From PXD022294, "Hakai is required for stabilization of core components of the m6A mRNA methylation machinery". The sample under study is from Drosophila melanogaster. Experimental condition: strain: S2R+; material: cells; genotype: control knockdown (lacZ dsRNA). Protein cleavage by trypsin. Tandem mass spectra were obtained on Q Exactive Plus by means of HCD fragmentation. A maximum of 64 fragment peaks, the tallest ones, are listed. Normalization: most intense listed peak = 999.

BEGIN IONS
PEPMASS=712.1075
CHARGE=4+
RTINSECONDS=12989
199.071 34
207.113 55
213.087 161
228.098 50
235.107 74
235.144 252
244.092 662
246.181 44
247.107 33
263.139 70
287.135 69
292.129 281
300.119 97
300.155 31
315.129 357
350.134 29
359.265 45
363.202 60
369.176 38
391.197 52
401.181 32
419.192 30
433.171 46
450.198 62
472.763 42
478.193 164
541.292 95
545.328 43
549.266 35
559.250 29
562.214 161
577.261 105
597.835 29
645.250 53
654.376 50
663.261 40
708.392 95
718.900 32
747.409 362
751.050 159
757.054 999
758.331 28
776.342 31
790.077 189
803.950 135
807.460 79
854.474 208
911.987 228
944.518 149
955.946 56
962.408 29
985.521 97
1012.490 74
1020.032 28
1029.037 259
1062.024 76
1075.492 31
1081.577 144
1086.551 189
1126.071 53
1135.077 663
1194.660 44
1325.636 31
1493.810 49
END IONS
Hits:
#1 DAGAYVPDSFDTLGELIHHVYGELVK, probability 0.99
Molecular formula: C130H193N31O41
Monoisotopic mass: 2844.3970 Da
Error: +1.4 ppm
Cleavages seen: 21 of 25
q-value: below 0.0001
Residues the ladder does not order: D1-G3, G22-E23, V25-K26
Fragment matches:
m/z 207.113: int(AY-CO)
m/z 213.087: int(PD)
m/z 235.107: int(AY)
m/z 235.144: int(YV-CO)
m/z 244.092: b3
m/z 246.181: y2
m/z 263.139: int(YV)
m/z 287.135: a4
m/z 292.129: int(GAY)
m/z 300.119: int(PDS)
m/z 300.155: int(LGE)
m/z 315.129: b4
m/z 350.134: int(DSF)
m/z 359.265: y3
m/z 391.197: int(GAYV)
m/z 450.198: a5
m/z 472.763: y8 2+
m/z 478.193: b5
m/z 541.292: y9 2+
m/z 545.328: y5
m/z 549.266: a6
m/z 559.250: b6-H2O
m/z 562.214: int(PDSFD)
m/z 577.261: b6
m/z 597.835: y10 2+
m/z 654.376: y11 2+
m/z 663.261: int(PDSFDT)
m/z 708.392: y6
m/z 718.900: y12 2+
m/z 747.409: y13 2+
m/z 757.054: y20 3+
m/z 790.077: y21 3+
m/z 803.950: y14 2+
m/z 807.460: y7
m/z 854.474: y15 2+
m/z 911.987: y16 2+
m/z 944.518: y8
m/z 985.521: y17 2+
m/z 1020.032: y18-H2O 2+
m/z 1029.037: y18 2+
m/z 1081.577: y9
m/z 1086.551: y19 2+
m/z 1126.071: y20-H2O 2+
m/z 1135.077: y20 2+
m/z 1194.660: y10
m/z 1493.810: y13